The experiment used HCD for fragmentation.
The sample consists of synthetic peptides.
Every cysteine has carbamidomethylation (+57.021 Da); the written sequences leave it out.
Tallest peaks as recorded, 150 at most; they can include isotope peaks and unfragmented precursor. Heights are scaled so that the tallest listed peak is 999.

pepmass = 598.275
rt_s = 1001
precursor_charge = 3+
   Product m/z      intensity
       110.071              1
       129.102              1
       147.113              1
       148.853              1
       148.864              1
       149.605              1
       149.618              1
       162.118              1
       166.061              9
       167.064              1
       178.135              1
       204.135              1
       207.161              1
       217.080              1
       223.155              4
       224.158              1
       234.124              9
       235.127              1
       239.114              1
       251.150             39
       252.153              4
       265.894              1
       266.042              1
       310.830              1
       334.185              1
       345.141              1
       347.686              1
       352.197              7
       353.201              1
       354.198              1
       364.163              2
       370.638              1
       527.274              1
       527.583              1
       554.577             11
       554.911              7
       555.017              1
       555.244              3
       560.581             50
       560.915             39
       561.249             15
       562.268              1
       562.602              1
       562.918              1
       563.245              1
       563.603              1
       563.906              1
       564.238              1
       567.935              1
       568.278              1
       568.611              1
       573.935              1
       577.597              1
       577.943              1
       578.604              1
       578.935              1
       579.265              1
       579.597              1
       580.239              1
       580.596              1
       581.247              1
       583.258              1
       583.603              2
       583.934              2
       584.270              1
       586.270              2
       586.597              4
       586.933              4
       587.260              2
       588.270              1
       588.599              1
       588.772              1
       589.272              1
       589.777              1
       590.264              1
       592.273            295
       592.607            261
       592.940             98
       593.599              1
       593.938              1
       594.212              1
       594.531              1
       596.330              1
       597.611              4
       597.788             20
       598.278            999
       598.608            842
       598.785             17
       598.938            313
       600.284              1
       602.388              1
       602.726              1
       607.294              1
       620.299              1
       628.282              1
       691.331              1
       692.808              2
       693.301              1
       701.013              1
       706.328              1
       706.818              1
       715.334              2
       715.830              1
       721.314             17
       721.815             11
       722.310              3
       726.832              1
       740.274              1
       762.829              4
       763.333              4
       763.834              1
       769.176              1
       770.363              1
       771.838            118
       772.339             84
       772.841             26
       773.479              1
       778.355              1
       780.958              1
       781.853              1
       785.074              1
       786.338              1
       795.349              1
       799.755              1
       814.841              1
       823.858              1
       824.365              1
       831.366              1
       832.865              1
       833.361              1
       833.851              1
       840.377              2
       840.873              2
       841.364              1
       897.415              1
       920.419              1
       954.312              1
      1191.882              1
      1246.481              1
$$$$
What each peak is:
| m/z | ion |
|---|---|
| 598.28 | prec^3 |
| 598.61 | prec^3+i |
| 598.94 | prec^3+2i |
| 592.27 | prec-18^3 |
| 592.61 | prec-18^3+i |
| 771.84 | y13^2 |
| 592.94 | prec-18^3+2i |
| 772.34 | y13^2+i |
| 560.58 | y14^3 |
| 251.15 | b2 |
| 560.92 | y14^3+i |
| 772.84 | y13^2+2i |
| 721.31 | y12^2 |
| 561.25 | y14^3+2i |
| 721.82 | y12^2+i |
| 352.20 | b3 |
| 762.83 | y13-18^2 |
| 252.15 | b2+i |
| 763.33 | y13-18^2+i |
| 223.16 | a2 |
| 840.38 | y14^2 |
| 715.33 | b12^2 |
| 692.81 | y11^2 |
| 364.16 | y3 |
| 840.87 | y14^2+i |
| 763.83 | y13-18^2+2i |
| 823.86 | b14^2 |
| 740.27 | y6 |
| 706.33 | b12-18^2 |
| 527.27 | b9^2 |
| 580.24 | y5 |
| 129.10 | y1-18 |
| 824.37 | b14^2+i |
| 110.07 | immonium H |
| 628.28 | y10^2 |
| 715.83 | b12^2+i |
| 204.14 | y2 |
| 347.69 | b6^2 |
| 607.29 | b10^2 |
| 147.11 | y1 |
| 334.19 | b3-18 |
| 353.20 | b3+i |
| 581.25 | y5+i |
| 239.11 | int(HT) |
| 831.37 | y14-18^2 |
| 786.34 | b13-18^2 |
| 224.16 | a2+i |
| 814.84 | b14-18^2 |
| 217.08 | int(SE) |
| 795.35 | b13^2 |
| 370.64 | y6^2 |
| 706.82 | b12-17^2 |
Peptide call: IHTGERPYVCSECGK
Estimated confidence: 60%
Measured neutral mass: 1791.803 Da